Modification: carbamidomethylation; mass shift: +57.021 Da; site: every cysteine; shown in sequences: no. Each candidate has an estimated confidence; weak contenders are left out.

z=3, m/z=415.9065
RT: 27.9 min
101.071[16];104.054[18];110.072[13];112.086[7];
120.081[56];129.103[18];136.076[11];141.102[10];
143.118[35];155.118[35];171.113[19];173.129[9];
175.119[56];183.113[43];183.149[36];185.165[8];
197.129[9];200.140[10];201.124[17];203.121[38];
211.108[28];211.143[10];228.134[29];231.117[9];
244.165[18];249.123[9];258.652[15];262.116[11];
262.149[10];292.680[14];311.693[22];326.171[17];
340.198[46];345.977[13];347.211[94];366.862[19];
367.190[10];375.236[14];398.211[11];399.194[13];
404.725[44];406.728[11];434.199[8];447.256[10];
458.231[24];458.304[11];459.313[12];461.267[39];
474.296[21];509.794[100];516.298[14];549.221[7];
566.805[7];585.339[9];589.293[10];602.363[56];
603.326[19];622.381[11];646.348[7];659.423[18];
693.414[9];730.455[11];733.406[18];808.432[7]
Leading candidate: LNPLDAPPRPR - 99%
Modified residues: none
Formula: C55H92N18O15
Matched intensity: 38%
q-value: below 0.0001
Protein match: ATP-binding protein (Partial match) (FRAAL0035, Q0RUM1)
Residues: 304-314
Protein's organism: Frankia alni
Order not shown by the fragments: L1-N2, P7-P10
Peak identities: imm. R-NH3 at 112.086 | y1 at 175.119 | a2 at 200.140 | b2-NH3 at 211.108 | b2 at 228.134 | y5++ at 311.693 | PLD internal at 326.171 | y9+++ at 340.198 | y6++ at 347.211 | y7++ at 404.725 | y8++ at 461.267 | y9++ at 509.794 | y5 at 622.381 | y6 at 693.414

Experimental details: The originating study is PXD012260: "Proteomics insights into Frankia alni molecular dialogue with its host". The sample comes from Frankia alni ACN14a. Experimental condition: strain: ACN14a. Proteolytic enzyme: trypsin. Recorded on Q Exactive.